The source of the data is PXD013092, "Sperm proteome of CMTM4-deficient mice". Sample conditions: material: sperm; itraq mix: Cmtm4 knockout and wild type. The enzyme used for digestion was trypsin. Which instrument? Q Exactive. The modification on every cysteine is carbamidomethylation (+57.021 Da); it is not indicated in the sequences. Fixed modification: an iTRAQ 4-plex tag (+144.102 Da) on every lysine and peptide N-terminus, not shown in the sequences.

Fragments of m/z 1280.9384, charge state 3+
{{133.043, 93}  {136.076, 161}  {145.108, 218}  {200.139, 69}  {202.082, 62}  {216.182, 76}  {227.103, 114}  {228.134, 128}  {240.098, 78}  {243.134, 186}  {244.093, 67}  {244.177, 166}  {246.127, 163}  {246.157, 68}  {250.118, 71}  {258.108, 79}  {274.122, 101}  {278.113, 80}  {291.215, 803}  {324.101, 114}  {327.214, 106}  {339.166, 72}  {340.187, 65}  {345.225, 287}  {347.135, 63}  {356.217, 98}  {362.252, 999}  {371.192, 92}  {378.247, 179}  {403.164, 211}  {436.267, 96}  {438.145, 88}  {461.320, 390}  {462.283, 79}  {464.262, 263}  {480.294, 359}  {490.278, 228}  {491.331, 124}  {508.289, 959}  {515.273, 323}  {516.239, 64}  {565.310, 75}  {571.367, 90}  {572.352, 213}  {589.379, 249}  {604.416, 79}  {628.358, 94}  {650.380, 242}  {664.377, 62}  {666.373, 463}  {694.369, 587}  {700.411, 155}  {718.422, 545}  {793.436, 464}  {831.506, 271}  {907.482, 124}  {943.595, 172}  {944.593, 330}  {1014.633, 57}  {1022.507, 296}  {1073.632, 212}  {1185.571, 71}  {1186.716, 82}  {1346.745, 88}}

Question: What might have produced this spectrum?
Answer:
- VTYWVNDYNSNSCDQNLNYCIELIEQVAK, probability 0.99

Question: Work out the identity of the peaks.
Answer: immonium C(cam) (133.043), immonium Y (136.076), cleaved tag (145.108), int NL-CO (200.139), int NS (202.082), a1 (216.182), int NL (228.134), int EQ-H2O (240.098), int IE (243.134), int DQ (244.093), b1 (244.177), int CI-CO (246.127), int YN-CO (250.118), int EQ (258.108), int CI (274.122), int YN (278.113), y1 (291.215), int YC (324.101), b2-H2O (327.214), b2 (345.225), int IEL (356.217), y2 (362.252), int IEQ (371.192), int CIE (403.164), int NYC (438.145), y3 (461.320), a3 (480.294), b3-H2O (490.278), b3 (508.289), y4-H2O (571.367), y4-NH3 (572.352), y4 (589.379), a4 (666.373), b4 (694.369), y5-H2O (700.411), y5 (718.422), b5 (793.436), y6 (831.506), b6 (907.482), y7 (944.593), b7 (1022.507), y8 (1073.632), b8 (1185.571), y9 (1186.716), y10 (1346.745)